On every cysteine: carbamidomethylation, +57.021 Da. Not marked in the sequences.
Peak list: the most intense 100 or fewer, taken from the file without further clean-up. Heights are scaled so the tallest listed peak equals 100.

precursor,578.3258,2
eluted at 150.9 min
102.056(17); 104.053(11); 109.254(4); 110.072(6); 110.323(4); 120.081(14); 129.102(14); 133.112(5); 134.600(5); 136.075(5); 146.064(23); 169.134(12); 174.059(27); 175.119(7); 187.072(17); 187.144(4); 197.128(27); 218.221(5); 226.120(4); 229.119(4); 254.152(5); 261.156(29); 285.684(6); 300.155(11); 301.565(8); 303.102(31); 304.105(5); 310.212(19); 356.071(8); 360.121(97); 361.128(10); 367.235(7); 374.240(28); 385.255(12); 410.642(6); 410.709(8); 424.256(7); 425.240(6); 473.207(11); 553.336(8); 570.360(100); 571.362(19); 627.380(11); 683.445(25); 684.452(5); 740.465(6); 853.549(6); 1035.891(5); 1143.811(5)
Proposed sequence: [Acetyl]-MEGLIPVINK
Estimated probability: 99%
Chemical formula: C52H90N12O15S | Calculated monoisotopic mass: 1154.6369 Da | Precursor error: +0.1 ppm | Bonds covered: 7 of 9 | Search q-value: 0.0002
Identified fragments: 102.056 Imm-E, 104.053 Imm-M, 129.102 y1-18, 146.064 a1, 169.134 internal PV-28, 174.059 b1, 187.072 internal EG, 197.128 internal PV, 261.156 y2, 285.684 y5^2, 300.155 internal EGL, 303.102 b2, 304.105 b2 13C, 310.212 internal IPV, 360.121 b3, 361.128 b3 13C, 374.240 y3, 424.256 internal PVIN, 473.207 b4, 553.336 y5-17, 570.360 y5, 571.362 y5 13C, 683.445 y6, 684.452 y6 13C, 853.549 y8

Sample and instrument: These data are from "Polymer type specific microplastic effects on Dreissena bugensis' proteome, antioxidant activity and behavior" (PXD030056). Taxon: Dreissena rostriformis bugensis. The sample: material: digestive gland. Digestion of the proteins employed trypsin. Measured on Q Exactive HF-X.